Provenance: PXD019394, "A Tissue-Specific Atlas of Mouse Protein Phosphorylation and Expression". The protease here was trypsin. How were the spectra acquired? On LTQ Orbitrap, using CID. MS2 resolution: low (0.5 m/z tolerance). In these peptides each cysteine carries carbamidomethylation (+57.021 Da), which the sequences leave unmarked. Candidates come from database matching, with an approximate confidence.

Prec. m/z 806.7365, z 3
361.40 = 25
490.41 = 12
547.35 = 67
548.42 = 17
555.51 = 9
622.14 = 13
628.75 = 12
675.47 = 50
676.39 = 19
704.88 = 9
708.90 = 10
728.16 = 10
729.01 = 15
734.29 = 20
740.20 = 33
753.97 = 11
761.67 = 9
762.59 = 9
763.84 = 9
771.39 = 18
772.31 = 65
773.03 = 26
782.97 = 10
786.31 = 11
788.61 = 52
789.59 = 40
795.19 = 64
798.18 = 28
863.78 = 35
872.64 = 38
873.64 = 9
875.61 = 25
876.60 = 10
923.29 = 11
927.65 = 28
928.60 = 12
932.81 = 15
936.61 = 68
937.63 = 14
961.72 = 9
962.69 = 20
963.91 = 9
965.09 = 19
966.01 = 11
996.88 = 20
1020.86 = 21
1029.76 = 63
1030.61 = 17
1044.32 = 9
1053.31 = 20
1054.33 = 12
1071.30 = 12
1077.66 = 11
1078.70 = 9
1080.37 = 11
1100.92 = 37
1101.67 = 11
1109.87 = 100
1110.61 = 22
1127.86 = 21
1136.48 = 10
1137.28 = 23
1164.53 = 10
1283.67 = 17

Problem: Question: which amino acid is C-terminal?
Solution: Lysine, i.e. K.

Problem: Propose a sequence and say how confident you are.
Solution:
#1 TVLIKPDENEDSDSSLQGETLK: near certain

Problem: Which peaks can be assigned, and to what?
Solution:
mz,ion
361.40,y3 +TLK
490.41,y4 +E
547.35,y5 +G
675.47,y6 +Q
788.61,y7 +L
875.61,y8 +S
962.69,y9 +S
1077.66,y10 +D
704.88,y13 2+ +EDS
932.81,y17 2+
996.88,y18 2+ +K
1053.31,y19 2+ +I
1109.87,y20 2+ +L
740.20,y20 3+
555.51,b5
729.01,b13 2+
772.31,b14 2+ +S
872.64,b16 2+ +SL
936.61,b17 2+ +Q
965.09,b18 2+ +G
1029.76,b19 2+ +E
1080.37,b20 2+ +T
863.78,b16-H2O 2+
927.65,b17-H2O 2+
1071.30,b20-H2O 2+
1127.86,b21-H2O 2+
548.42,y5 iso1
676.39,y6 iso1
876.60,y8 iso1
1078.70,y10 iso1

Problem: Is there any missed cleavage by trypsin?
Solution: Zero missed sites.

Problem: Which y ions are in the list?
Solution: y3, y4, y5, y6, y7, y8, y9, y10, y13, y17, y18, y19 and y20.

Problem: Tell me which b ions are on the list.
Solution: b5, b13, b14, b16, b17, b18, b19 and b20.

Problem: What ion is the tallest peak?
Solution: Assignment for m/z 1109.87: y20 2+, i.e. the last 20 residues (LIKPDENEDSDSSLQGETLK), charge 2+.